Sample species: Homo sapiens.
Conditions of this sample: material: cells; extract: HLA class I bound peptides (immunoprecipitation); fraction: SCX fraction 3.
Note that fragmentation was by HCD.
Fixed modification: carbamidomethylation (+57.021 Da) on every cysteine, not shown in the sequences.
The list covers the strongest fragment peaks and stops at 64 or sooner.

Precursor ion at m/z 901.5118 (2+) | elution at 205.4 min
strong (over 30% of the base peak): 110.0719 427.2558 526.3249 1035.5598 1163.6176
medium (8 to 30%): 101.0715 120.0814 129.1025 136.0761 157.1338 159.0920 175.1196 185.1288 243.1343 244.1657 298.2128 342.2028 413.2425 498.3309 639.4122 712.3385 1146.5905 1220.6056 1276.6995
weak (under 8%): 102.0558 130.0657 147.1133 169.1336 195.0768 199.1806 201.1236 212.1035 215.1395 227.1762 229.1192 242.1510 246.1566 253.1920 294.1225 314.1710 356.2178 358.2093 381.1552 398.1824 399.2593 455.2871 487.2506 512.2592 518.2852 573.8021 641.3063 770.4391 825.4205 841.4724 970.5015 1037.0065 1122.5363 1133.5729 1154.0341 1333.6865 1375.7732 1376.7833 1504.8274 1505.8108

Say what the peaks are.
y1 +R 175.1196, y2 +A 246.1566, y4 +HQ[Deamidated] 512.2592, y5 +E 641.3063, y6 +A 712.3385, y7 +I 825.4205, y9 +PL 1035.5598, y9++ 518.2852, y10 +Q 1163.6176, y11 +L 1276.6995, y12 +V 1375.7732, y13 +E 1504.8274, b2 +AL 185.1288, b3 +I 298.2128, b4 +E 427.2558, b5 +V 526.3249, b6 +L 639.4122, y10-NH3 1146.5905, y10-NH3++ 573.8021, a2 157.1338, a4 399.2593, a5 498.3309, int(LI-CO) 199.1806, int(EV-CO) 201.1236, int(IE-CO) 215.1395, int(LI) 227.1762, int(EV) 229.1192, int(LQ) 242.1510, int(IE) 243.1343, int(IAE) 314.1710, int(IEV) 342.2028, int(LIE) 356.2178, int(LIEV) 455.2871, imm. Q 101.0715, imm. E 102.0558, imm. H 110.0719, y12 isotope 1376.7833

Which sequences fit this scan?
ALIEVLQPLIAEHQ[Deamidated]AR (99%)

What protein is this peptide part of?
Tryptophan--tRNA ligase, cytoplasmic (WARS1, P23381), residues 433 to 448.

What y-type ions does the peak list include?
y1, y2, y4, y5, y6, y7, y9, y10, y11, y12 and y13.

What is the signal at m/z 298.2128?
m/z 298.2128 is labelled b3, which refers to the first 3 residues (ALI), charge 1+.